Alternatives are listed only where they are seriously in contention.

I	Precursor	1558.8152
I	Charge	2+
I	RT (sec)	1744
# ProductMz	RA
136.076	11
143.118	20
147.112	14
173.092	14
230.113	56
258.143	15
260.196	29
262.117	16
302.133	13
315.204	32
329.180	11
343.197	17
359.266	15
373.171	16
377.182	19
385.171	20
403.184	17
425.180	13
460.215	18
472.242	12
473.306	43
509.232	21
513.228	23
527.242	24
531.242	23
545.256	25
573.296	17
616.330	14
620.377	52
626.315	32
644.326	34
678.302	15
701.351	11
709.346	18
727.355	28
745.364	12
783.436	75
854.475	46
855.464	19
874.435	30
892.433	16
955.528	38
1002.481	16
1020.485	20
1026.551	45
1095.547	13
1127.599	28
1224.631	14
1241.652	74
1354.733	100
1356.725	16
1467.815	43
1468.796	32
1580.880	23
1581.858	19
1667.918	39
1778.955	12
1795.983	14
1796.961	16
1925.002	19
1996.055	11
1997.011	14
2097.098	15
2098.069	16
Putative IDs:
* TAGISDVTFQTAEQSLILNTATAYFNVLK	probable
Theoretical neutral mass: 3115.6077 Da; Precursor error: +2.6 ppm; Bonds covered: 26 of 28; Neutral mass: 3115.616 Da
Marked peaks:
147.11	y1
260.20	y2
359.27	y3
473.31	y4
620.38	y5
783.44	y6
854.48	y7
955.53	y8
1026.55	y9
1127.60	y10
1241.65	y11
1354.73	y12
1467.82	y13
1580.88	y14
1667.92	y15
1795.98	y16
1925.00	y17
1996.06	y18
2097.10	y19
173.09	b2
230.11	b3
343.20	b4
545.26	b6
644.33	b7
745.36	b8
892.43	b9
1020.49	b10
1224.63	y11-NH3
1778.96	y16-NH3
527.24	b6-H2O
626.32	b7-H2O
727.36	b8-H2O
874.44	b9-H2O
1002.48	b10-H2O
315.20	a4
616.33	a7
258.14	int GIS
262.12	int FN
302.13	int SDV
329.18	int QSL
373.17	int GISD
377.18	int TFQ
425.18	int YFN
136.08	Imm-Y

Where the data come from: Peptides were produced with trypsin as the protease. Fragment spectra were generated by HCD and measured on Q Exactive HF.